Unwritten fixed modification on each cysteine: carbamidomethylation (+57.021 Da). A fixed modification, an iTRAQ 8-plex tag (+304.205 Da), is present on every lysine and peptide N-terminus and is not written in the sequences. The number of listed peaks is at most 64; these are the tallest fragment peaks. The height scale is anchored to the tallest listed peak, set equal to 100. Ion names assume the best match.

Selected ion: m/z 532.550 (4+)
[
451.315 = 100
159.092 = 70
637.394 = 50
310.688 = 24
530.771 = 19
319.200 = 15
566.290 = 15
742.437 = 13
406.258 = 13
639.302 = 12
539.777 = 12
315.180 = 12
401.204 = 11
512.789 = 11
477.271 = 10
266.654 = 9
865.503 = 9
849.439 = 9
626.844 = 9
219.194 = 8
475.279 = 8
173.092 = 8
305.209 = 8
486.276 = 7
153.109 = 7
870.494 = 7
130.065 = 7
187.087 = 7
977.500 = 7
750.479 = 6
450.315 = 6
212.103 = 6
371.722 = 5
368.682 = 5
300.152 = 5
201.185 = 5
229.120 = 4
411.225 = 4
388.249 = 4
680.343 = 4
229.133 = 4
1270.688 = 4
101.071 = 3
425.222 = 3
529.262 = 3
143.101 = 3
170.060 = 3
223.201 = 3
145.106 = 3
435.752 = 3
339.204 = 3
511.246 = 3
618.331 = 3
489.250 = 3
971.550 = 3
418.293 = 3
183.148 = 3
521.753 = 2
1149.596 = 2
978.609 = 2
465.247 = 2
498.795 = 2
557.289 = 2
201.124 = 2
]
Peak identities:
101.07  imm. Q
159.09  imm. W
173.09  int(TA)
300.15  int(ALD)
305.21  tag ion
310.69  y2-17(2+)
319.20  y2(2+)
401.20  int(TALD)
406.26  b1
451.32  y1
566.29  b2
637.39  y2
750.48  y3
849.44  b5
865.50  y4
977.50  b6
1149.60  b8
Likeliest peptide: TCGP[Oxidation]LQTALDLWK
Assignment confidence: 0.25
Observed mass: 2126.171 Da

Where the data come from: In terms of species, the sample is from Phaeodactylum tricornutum. Conditions of this sample: material: cells. Digestion was done with trypsin. Source instrument: LTQ Orbitrap Velos.